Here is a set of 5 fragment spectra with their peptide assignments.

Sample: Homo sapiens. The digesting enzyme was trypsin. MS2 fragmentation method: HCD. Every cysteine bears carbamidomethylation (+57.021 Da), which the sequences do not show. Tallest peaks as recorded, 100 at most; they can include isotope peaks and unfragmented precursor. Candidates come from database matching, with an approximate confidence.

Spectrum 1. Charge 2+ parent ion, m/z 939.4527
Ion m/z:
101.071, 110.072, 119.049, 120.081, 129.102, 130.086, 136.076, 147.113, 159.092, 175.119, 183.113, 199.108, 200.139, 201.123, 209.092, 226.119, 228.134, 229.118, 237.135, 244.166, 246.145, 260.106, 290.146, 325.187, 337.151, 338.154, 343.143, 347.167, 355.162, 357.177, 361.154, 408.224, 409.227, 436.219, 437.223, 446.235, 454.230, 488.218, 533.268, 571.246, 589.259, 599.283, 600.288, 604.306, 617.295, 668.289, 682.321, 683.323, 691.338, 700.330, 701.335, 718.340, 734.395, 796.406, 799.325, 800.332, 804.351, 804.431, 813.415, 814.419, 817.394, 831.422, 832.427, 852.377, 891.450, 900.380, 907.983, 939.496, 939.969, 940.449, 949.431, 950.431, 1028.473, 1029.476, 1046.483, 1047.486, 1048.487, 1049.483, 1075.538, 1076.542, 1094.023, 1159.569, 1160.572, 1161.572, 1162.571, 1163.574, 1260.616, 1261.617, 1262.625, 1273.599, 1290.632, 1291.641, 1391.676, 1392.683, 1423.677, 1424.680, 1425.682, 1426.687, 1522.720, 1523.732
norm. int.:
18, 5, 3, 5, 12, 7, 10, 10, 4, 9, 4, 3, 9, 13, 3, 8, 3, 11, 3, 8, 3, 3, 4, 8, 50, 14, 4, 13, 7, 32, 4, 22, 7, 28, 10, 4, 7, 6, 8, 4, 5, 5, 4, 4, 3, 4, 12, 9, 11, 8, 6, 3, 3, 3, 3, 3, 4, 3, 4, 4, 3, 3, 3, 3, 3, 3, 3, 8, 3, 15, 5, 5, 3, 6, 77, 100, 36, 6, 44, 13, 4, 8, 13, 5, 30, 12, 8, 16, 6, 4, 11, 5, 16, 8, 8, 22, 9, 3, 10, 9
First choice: EPQVYTLPPSQEEMTK selected as M+1
Estimated probability: 0.90
Next best: -
Chemical formula: C82H129N19O29S | Calculated monoisotopic mass: 1875.8924 Da | Share of listed intensity explained: 56% | Order taken from the database: E1-Q3, S10-T15
Explained peaks: 147.113 is y1, 852.377 is y7, 949.431 is y8, 1046.483 is y9, 1159.569 is y10, 1260.616 is y11, 1423.677 is y12, 355.162 is b3, 454.230 is b4, 617.295 is b5, 718.340 is b6, 831.422 is b7, 129.102 is y1-H2O, 130.086 is y1-NH3, 1028.473 is y9-H2O, 817.394 is y14-NH3^2, 209.092 is b2-H2O, 337.151 is b3-H2O, 436.219 is b4-H2O, 599.283 is b5-H2O, 700.330 is b6-H2O, 813.415 is b7-H2O, 199.108 is a2, 325.187 is int PQV, 668.289 is int PPSQEE, 101.071 is imm Q, 136.076 is imm Y, 338.154 is b3-H2O iso1, 437.223 is b4-H2O iso1, 600.288 is b5-H2O iso1, 701.335 is b6-H2O iso1, 814.419 is b7-H2O iso1, 832.427 is b7 iso1, 950.431 is y8 iso1, 1029.476 is y9-H2O iso1, 1047.486 is y9 iso1, 1048.487 is y9 iso2, 1049.483 is y9 iso3, 1160.572 is y10 iso1, 1161.572 is y10 iso2, 1261.617 is y11 iso1, 1262.625 is y11 iso2, 1424.680 is y12 iso1, 1425.682 is y12 iso2, 1426.687 is y12 iso3

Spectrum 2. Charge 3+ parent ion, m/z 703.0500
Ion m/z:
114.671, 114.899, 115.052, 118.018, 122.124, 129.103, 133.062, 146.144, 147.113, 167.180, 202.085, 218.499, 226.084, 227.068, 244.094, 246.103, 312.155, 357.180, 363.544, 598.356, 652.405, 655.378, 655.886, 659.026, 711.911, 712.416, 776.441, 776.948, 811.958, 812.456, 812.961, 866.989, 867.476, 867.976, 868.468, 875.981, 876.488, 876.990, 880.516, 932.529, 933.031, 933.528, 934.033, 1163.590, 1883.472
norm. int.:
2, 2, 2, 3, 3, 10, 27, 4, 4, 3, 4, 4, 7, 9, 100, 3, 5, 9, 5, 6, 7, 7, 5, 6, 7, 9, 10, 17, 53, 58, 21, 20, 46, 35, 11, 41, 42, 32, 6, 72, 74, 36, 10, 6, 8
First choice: DQIQAELDSKVEVLTYKK
Estimated probability: 0.99
Next best: -
Chemical formula: C93H155N23O32 | Calculated monoisotopic mass: 2106.1208 Da | Error: +3.5 ppm | Share of listed intensity explained: 88% | Order taken from the database: D1-Q2, D8-V11, E12-V13, L14-K17
Explained peaks: 147.113 is y1, 652.405 is y5, 880.516 is y7, 655.378 is y11^2, 711.911 is y12^2, 776.441 is y13^2, 811.958 is y14^2, 875.981 is y15^2, 932.529 is y16^2, 244.094 is b2, 357.180 is b3, 129.103 is y1-H2O, 866.989 is y15-H2O^2, 867.476 is y15-NH3^2, 226.084 is b2-H2O, 227.068 is b2-NH3, 655.886 is y11^2 iso1, 712.416 is y12^2 iso1, 776.948 is y13^2 iso1, 812.456 is y14^2 iso1, 812.961 is y14^2 iso2, 867.976 is y15-NH3^2 iso1, 876.488 is y15^2 iso1, 876.990 is y15^2 iso2, 933.031 is y16^2 iso1, 933.528 is y16^2 iso2, 934.033 is y16^2 iso3

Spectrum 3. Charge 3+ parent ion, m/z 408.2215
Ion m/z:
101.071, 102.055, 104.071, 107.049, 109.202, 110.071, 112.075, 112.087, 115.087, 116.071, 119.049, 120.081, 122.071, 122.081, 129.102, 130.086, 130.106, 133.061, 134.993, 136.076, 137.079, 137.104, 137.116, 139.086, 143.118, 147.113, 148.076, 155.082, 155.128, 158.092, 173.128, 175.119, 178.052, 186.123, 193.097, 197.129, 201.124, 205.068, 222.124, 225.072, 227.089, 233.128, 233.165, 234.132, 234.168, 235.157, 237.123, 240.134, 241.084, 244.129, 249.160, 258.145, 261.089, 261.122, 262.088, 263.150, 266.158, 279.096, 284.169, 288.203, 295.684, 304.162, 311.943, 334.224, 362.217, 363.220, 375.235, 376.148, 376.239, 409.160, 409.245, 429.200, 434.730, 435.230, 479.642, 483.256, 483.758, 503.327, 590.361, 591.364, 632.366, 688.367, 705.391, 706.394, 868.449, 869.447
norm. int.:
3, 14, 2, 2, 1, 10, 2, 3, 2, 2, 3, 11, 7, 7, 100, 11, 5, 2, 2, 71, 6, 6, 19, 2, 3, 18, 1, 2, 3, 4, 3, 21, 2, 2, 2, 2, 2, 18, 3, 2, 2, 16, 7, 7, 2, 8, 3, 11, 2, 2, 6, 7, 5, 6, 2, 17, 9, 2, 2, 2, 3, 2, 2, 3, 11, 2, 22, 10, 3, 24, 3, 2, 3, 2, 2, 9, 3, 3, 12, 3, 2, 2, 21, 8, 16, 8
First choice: EKPYDSKSLR
Estimated probability: 0.99
Next best: -
Chemical formula: C53H87N15O18 | Calculated monoisotopic mass: 1221.6354 Da | Error: +6.0 ppm | Share of listed intensity explained: 40% | Order taken from the database: E1-K2
Explained peaks: 175.119 is y1, 288.203 is y2, 375.235 is y3, 503.327 is y4, 590.361 is y5, 295.684 is y5^2, 705.391 is y6, 868.449 is y7, 434.730 is y7^2, 483.256 is y8^2, 258.145 is b2, 158.092 is y1-NH3, 688.367 is y6-NH3, 240.134 is b2-H2O, 102.055 is a1, 376.148 is int PYD, 112.087 is imm R-NH3, 136.076 is imm Y, 137.079 is imm Y iso1, 376.239 is y3 iso1, 435.230 is y7^2 iso1, 483.758 is y8^2 iso1, 591.364 is y5 iso1, 706.394 is y6 iso1, 869.447 is y7 iso1

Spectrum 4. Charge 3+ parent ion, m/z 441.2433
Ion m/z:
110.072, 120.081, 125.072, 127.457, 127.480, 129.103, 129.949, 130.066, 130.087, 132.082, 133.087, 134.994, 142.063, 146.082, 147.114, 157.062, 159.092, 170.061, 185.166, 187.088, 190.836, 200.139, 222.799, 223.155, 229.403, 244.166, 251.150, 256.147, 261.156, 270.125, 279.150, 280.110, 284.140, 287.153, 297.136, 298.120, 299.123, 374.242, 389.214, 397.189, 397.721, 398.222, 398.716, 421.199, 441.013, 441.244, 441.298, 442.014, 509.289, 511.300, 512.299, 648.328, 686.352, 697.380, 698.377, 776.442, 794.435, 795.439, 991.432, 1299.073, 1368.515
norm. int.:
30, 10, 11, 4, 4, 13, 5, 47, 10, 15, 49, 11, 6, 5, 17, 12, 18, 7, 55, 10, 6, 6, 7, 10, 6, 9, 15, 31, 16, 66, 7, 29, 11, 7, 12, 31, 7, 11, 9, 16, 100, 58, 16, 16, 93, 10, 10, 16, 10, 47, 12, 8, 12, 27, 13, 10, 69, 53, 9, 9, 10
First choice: Q(deam)WVIPWHLNK
Estimated probability: 0.95
Next best: -
Chemical formula: C65H92N16O14 | Calculated monoisotopic mass: 1320.6979 Da | Error: +7.7 ppm | Share of listed intensity explained: 46% | Order taken from the database: Q1-I4
Explained peaks: 147.114 is y1, 261.156 is y2, 374.242 is y3, 511.300 is y4, 697.380 is y5, 794.435 is y6, 397.721 is y6^2, 129.103 is y1-H2O, 130.087 is y1-NH3, 298.120 is b2-H2O, 397.189 is b3-H2O, 441.244 is precursor^3, 421.199 is int PWH, 648.328 is int PWHLN, 110.072 is imm H, 159.092 is imm W, 299.123 is b2-H2O iso1, 398.222 is y6^2 iso1, 512.299 is y4 iso1, 698.377 is y5 iso1, 795.439 is y6 iso1

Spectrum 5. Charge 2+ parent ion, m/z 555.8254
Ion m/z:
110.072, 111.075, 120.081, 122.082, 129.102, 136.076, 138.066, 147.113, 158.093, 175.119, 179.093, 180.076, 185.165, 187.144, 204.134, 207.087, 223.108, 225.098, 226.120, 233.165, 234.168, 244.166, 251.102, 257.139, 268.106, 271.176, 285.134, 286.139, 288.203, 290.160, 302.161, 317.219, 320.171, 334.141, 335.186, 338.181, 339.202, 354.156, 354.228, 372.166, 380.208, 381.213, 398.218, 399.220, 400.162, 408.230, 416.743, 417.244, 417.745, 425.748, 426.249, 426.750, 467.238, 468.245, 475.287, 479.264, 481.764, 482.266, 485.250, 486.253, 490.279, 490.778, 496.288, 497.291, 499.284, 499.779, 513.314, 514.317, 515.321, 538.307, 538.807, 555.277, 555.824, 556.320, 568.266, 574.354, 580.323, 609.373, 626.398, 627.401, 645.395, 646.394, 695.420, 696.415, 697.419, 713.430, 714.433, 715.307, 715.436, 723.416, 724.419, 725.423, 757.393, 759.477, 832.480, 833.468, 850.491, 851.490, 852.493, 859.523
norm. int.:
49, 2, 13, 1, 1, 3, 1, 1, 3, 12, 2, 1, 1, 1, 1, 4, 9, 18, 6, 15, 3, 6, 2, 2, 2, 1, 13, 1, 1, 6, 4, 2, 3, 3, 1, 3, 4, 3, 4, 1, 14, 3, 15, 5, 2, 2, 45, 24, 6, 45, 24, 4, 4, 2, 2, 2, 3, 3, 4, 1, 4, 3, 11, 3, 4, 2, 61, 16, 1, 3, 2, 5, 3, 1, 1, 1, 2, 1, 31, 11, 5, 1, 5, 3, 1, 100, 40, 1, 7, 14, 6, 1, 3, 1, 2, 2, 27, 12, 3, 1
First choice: LFHSLPQLR
Estimated probability: 0.99
Next best: -
Chemical formula: C52H83N15O12 | Calculated monoisotopic mass: 1109.6346 Da | Error: +1.5 ppm | Share of listed intensity explained: 85% | Order taken from the database: P6-Q7
Explained peaks: 175.119 is y1, 288.203 is y2, 513.314 is y4, 626.398 is y5, 713.430 is y6, 850.491 is y7, 425.748 is y7^2, 499.284 is y8^2, 398.218 is b3, 485.250 is b4, 158.093 is y1-NH3, 271.176 is y2-NH3, 496.288 is y4-NH3, 609.373 is y5-NH3, 695.420 is y6-H2O, 832.480 is y7-H2O, 833.468 is y7-NH3, 416.743 is y7-H2O^2, 490.279 is y8-H2O^2, 380.208 is b3-H2O, 467.238 is b4-H2O, 580.323 is b5-H2O, 233.165 is a2, 555.824 is precursor^2, 207.087 is int HS-H2O, 225.098 is int HS, 226.120 is int PQ, 257.139 is int FH-CO, 285.134 is int FH, 320.171 is int HSL-H2O, 338.181 is int HSL, 339.202 is int LPQ, 354.156 is int FHS-H2O, 372.166 is int FHS, 110.072 is imm H, 120.081 is imm F, 111.075 is imm H iso1, 234.168 is a2 iso1, 286.139 is int FH iso1, 381.213 is b3-H2O iso1, 399.220 is b3 iso1, 417.244 is y7-H2O^2 iso1, 417.745 is y7-H2O^2 iso2, 426.249 is y7^2 iso1, 426.750 is y7^2 iso2, 468.245 is b4-H2O iso1, 486.253 is b4 iso1, 490.778 is y8-H2O^2 iso1, 497.291 is y4-NH3 iso1, 514.317 is y4 iso1, 515.321 is y4 iso2, 627.401 is y5 iso1, 714.433 is y6 iso1, 715.436 is y6 iso2, 851.490 is y7 iso1, 852.493 is y7 iso2